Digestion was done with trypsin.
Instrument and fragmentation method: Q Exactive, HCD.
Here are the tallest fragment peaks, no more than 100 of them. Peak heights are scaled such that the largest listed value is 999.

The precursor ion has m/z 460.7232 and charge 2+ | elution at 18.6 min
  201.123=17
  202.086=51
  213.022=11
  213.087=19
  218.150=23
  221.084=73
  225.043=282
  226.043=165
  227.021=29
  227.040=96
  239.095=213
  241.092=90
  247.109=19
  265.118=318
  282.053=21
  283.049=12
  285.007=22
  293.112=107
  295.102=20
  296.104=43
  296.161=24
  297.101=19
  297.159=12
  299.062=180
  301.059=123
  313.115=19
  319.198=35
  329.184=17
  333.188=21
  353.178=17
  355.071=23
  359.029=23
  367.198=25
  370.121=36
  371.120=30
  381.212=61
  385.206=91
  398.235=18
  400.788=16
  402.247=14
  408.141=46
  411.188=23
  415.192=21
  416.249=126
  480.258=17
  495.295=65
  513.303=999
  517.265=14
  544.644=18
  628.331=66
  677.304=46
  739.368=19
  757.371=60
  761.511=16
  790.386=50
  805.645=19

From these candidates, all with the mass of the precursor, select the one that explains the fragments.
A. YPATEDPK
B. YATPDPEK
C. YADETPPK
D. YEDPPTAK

Candidate D, YEDPPTAK. Series b and y, matched ions: 1 for A, 1 for B, 1 for C and 8 for D.

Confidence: 0.99
Fragment assignments: 218.150 y2, 319.198 y3, 416.249 y4, 513.303 y5, 628.331 y6, 757.371 y7, 293.112 b2, 408.141 b3, 201.123 y2-NH3, 398.235 y4-H2O, 495.295 y5-H2O, 739.368 y7-H2O, 265.118 a2, 213.087 internal DP, 296.161 internal PPT, 367.198 internal PPTA, 411.188 internal DPPT